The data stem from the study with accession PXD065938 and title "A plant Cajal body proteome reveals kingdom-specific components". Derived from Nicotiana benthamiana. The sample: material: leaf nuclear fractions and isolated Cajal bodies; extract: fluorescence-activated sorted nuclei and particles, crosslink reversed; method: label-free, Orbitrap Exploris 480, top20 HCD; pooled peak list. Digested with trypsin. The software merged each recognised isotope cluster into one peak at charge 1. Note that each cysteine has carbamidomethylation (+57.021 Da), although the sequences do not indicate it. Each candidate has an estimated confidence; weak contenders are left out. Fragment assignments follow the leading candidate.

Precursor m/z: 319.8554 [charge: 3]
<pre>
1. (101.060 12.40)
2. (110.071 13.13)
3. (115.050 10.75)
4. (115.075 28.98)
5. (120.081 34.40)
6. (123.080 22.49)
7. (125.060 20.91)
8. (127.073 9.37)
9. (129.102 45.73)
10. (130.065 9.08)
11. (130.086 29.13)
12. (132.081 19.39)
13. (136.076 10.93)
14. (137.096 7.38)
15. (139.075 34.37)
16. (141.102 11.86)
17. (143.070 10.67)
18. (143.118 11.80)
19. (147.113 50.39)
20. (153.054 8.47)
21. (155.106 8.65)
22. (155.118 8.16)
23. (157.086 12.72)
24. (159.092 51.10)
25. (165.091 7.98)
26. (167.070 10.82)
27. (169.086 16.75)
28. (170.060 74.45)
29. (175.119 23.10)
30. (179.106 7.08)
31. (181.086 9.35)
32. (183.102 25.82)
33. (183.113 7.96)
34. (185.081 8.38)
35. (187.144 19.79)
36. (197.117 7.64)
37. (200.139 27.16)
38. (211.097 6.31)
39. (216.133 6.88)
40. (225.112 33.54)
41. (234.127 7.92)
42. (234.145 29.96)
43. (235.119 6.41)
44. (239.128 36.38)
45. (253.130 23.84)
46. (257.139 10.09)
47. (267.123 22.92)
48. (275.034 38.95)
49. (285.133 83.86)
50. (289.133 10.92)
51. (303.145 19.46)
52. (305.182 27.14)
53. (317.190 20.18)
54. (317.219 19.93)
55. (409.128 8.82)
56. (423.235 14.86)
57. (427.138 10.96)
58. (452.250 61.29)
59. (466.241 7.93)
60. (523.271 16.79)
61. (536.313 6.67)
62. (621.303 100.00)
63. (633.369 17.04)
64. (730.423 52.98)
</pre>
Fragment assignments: 147.113 [y1 +K], 536.313 [y4 +NFK], 633.369 [y5 +P], 317.190 [y5++], 730.423 [y6 +P], 129.102 [y1-H2O], 130.086 [y1-NH3], 200.139 [a2], 120.081 [immonium F]
Shortlist:
- NLPPNFKK	99%
Monoisotopic mass: 956.5444 Da
Bonds covered: 4 of 7
Measured neutral mass: 956.544 Da
Residues whose order the peaks leave open: N1-L2, N5-K7